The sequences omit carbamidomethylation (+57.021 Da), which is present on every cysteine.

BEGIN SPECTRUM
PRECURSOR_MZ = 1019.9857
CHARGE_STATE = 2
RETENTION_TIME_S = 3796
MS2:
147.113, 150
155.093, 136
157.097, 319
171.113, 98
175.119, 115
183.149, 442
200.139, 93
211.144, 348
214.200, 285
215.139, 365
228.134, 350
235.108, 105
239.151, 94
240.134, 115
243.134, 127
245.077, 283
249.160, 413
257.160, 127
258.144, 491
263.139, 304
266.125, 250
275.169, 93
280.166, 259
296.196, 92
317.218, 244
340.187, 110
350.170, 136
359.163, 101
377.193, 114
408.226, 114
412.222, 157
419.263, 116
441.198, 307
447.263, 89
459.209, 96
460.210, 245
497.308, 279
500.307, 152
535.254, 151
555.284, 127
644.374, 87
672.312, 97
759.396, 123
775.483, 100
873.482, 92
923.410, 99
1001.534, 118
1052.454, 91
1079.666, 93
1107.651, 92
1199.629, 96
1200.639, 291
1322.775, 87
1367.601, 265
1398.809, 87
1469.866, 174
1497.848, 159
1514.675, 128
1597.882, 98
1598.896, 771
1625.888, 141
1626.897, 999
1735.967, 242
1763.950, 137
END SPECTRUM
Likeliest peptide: SPLGGIFSDIEHNHCVEK 99%
Modifications: only the fixed ones
Molecular formula: C88H135N25O29S
Matched intensity: 18%
Bond coverage: 9 of 17
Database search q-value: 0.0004
Source protein: 5'-3' exoribonuclease 1 (XRN1, P22147)
Residues: 691-708
Species: Saccharomyces cerevisiae
Observed mass: 2037.957 Da
Residues whose order the peaks leave open: S1-G5, D9-I10, H12-N13, C15-E17
Marked peaks: 147.113 [y1+] | 535.254 [y4+] | 672.312 [y5+] | 923.410 [y7+] | 1052.454 [y8+] | 1367.601 [y11+] | 1514.675 [y12+] | 412.222 [b5+] | 759.396 [b8+] | 258.144 [y2-H2O+] | 280.166 [b3-H2O+] | 157.097 [a2+]

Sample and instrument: This one is from Saccharomyces cerevisiae. Recorded for this sample: medium: YPD. Digestion enzyme: trypsin. Spectrometer: Q Exactive HF.